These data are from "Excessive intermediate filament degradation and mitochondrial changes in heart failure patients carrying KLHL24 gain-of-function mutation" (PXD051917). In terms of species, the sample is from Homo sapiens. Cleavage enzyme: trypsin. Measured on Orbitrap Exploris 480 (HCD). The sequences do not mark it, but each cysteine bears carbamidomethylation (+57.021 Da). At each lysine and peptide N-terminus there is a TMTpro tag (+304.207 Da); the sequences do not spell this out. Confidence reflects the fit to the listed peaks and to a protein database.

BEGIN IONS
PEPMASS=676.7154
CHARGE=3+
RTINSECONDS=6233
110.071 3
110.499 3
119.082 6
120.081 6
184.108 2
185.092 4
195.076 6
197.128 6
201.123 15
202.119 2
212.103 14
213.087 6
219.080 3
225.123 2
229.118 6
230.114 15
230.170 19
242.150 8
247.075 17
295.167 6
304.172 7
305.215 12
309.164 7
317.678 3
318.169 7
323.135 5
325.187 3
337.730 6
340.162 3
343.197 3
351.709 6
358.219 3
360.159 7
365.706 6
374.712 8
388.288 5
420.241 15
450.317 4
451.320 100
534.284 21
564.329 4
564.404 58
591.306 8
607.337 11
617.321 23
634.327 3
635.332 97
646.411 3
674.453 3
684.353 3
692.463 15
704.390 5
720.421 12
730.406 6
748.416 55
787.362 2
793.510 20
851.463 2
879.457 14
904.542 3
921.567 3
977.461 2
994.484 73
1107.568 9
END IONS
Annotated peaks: 451.320 [y1], 564.404 [y2], 692.463 [y3], 793.510 [y4], 921.567 [y5], 420.241 [b1], 534.284 [b2], 635.332 [b3], 748.416 [b4], 879.457 [b5], 994.484 [b6], 1107.568 [b7], 674.453 [y3-H2O], 904.542 [y5-NH3], 617.321 [b3-H2O], 730.406 [b4-H2O], 977.461 [b6-NH3], 607.337 [a3], 720.421 [a4], 851.463 [a5], 201.123 [DL-CO internal], 202.119 [QT-CO internal], 212.103 [QT-H2O internal], 219.080 [MD-CO internal], 229.118 [DL internal], 230.114 [QT internal], 242.150 [LQ internal], 247.075 [MD internal], 325.187 [LQT-H2O internal], 343.197 [LQT internal], 360.159 [IMD internal], 305.215 [intact tag]
Shortlist:
1. DNTIMDLQTQLK: very strong, 99%
PTMs: only the fixed ones | Theoretical neutral mass: 2027.1218 Da | Intensity explained: 80% | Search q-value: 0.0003 | From protein: ELKS/Rab6-interacting/CAST family member 1 (ERC1, Q8IUD2) | Position in protein: 148-159 | Organism: Homo sapiens | Neutral mass: 2027.124 Da | Residues whose order the peaks leave open: none